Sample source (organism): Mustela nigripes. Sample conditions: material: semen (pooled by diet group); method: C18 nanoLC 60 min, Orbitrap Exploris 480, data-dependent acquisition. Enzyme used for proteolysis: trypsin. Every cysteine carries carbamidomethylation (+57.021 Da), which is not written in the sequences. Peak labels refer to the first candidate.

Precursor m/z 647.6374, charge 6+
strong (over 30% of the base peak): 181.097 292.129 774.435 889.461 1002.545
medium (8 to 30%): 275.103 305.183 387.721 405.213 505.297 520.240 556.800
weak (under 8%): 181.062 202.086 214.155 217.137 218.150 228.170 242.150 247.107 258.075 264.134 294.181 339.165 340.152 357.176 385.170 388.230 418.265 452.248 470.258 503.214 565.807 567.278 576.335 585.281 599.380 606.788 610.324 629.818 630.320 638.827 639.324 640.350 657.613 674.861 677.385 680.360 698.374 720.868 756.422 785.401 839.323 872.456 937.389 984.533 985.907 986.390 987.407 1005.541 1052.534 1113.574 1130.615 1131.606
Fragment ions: y2 +FK 294.181 | y15 2+ 937.389 | y16 2+ +P 985.907 | y16 3+ 657.613 | b2 +VK 228.170 | b6 698.374 | b12 2+ 640.350 | b6-H2O 680.360
Best candidate: VKPGRCPVVTGQCLMLNPPNHCETDHQCVSDFK
ID confidence: tentative
Competing matches: none in contention
Observed mass: 3879.781 Da